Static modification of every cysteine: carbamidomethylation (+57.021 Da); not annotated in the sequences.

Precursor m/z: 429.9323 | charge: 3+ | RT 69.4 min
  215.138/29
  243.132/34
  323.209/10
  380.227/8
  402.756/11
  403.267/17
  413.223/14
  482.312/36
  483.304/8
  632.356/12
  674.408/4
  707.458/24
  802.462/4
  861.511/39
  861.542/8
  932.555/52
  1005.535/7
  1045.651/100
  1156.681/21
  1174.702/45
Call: LELAGPPKPIPR (99%)
PTMs: none; Share of listed intensity explained: 78%; Precursor neutral mass: 1286.775 Da; Order taken from the database: P7-K8, P9-R12
Assignments: 482.312 y4 | 707.458 y6 | 402.756 y7(2+) | 861.542 y8 | 932.555 y9 | 1045.651 y10 | 1174.702 y11 | 243.132 b2 | 1156.681 y11-18 | 215.138 a2 | 323.209 int(PPK) | 380.227 int(GPPK)

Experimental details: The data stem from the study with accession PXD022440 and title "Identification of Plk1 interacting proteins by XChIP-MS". Derived from Xenopus laevis. Recorded for this sample: material: chromatin immunoprecipitate from sperm nuclei replicated in egg extract; extract: formaldehyde cross-linked chromatin immunoprecipitation, in-gel tryptic digest. Proteins were subjected to digestion with trypsin. For these measurements the instrument was TripleTOF 4600.